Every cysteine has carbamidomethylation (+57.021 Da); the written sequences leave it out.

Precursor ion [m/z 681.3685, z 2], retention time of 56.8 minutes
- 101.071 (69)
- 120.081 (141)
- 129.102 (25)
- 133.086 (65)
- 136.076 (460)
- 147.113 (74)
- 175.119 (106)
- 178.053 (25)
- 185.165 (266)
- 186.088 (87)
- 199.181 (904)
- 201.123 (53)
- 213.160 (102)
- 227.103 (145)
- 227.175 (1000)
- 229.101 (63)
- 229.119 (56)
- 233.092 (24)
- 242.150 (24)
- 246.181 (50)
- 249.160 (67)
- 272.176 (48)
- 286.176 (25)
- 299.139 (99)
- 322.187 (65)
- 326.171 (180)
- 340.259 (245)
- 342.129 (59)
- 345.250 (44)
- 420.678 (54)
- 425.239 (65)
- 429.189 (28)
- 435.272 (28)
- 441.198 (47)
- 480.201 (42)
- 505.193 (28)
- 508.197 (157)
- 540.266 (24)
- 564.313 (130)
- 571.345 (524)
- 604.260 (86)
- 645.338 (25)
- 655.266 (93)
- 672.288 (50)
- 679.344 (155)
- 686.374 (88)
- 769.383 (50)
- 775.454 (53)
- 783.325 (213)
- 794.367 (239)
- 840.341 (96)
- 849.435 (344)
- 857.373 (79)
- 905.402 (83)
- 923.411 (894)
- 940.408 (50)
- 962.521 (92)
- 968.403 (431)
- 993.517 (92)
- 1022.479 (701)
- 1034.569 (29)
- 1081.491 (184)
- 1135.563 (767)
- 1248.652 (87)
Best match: ILLVEDDELFR, probability 99%
Modifications: none; Elemental formula: C62H100N14O20; Calculated monoisotopic mass: 1360.7238 Da; Precursor mass error: -1.0 ppm; Matched intensity: 56%; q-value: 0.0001; Protein: NarL subfamily (sll1592, P73864); Protein positions: 10-20; Species: Synechocystis sp.; Residues whose order the peaks leave open: none
Fragment ions:
175.119	y1 +R
322.187	y2 +F
435.272	y3 +L
564.313	y4 +E
679.344	y5 +D
794.367	y6 +D
923.411	y7 +E
1022.479	y8 +V
1135.563	y9 +L
1248.652	y10 +L
227.175	b2 +IL
340.259	b3 +L
905.402	y7-H2O
199.181	a2
185.165	int. LV-CO
201.123	int. VE-CO
213.160	int. LV
229.119	int. VE
120.081	imm. F

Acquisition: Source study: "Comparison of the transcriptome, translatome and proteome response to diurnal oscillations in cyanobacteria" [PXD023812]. Material from Synechocystis sp. PCC 6803 substr. GT-I was analysed. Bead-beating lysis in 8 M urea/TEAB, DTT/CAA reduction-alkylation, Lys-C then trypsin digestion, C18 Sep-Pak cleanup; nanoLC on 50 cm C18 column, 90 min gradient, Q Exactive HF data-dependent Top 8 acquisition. The sample: strain: PCC 6803 substrain GT-I; material: cells; medium: BG-11; setting: turbidostat photobioreactor, artificial day-night light regime, 7% CO2. Protease used: trypsin. Run on Q Exactive HF, fragmented with HCD.